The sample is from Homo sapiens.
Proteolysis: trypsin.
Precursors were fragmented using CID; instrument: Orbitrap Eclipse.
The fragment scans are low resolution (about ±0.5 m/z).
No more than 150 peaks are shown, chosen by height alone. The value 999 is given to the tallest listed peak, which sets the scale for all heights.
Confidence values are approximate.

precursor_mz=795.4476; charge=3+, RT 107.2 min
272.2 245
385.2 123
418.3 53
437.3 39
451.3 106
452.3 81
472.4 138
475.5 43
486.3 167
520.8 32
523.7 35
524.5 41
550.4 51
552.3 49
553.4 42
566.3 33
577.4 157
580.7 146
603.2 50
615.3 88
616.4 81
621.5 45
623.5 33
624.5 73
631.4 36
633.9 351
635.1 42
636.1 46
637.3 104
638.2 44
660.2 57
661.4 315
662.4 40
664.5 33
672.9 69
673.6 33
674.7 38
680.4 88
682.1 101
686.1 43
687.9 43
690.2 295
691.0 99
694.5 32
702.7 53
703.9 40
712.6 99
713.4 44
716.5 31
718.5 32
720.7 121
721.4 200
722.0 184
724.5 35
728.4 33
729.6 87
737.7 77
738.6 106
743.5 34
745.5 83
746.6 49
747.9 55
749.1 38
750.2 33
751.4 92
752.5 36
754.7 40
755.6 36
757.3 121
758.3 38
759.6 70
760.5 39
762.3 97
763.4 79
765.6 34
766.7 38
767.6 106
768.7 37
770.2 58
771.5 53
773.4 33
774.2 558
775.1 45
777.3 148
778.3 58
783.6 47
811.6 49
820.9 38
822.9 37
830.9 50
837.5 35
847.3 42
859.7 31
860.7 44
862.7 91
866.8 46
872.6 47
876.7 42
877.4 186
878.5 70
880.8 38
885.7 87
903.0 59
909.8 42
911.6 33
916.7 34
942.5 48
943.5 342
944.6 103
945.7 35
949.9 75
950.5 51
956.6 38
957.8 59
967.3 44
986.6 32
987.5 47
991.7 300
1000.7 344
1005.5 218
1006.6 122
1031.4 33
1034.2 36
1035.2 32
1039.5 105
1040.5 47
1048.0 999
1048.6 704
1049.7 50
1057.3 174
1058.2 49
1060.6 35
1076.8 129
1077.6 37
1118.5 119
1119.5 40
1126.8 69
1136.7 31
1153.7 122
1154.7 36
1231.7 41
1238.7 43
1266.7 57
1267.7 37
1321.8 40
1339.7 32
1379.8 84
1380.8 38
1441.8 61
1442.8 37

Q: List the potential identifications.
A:
1. [+304.2071]-IGWPNAPILIQDFETLPR (prob. 99%)

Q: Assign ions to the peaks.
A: 1048.0 -> b16-H2O++, 633.9 -> b9++, 1000.7 -> b15++, 943.5 -> b6+, 661.4 -> b3+, 991.7 -> b15-H2O++, 272.2 -> y2+, 1005.5 -> y8+, 721.4 -> y12++, 877.4 -> y7+, 1057.3 -> b16++, 486.3 -> y4+, 577.4 -> b8++, 472.4 -> b6++, 385.2 -> y3+, 1006.6 -> y8+ M+1, 1153.7 -> b8+, 757.3 -> y13++, 1118.5 -> y9+, 944.6 -> b6+ M+1, 762.3 -> y6+, 862.7 -> y15++, 615.3 -> y5+, 885.7 -> b13++, 1379.8 -> b10+, 745.5 -> b11-H2O++, 878.5 -> y7+ M+1, 672.9 -> y11++, 1441.8 -> y12+, 1266.7 -> b9+, 418.3 -> b1+, 987.5 -> y8-H2O+, 872.6 -> b5+, 1231.7 -> y10+, 1119.5 -> y9+ M+1, 662.4 -> b3+ M+1, 1380.8 -> b10+ M+1, 1442.8 -> y12+ M+1, 1267.7 -> b9+ M+1, 1154.7 -> b8+ M+1

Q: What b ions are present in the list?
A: b1, b3, b5, b6, b8, b9, b10, b13, b15 and b16.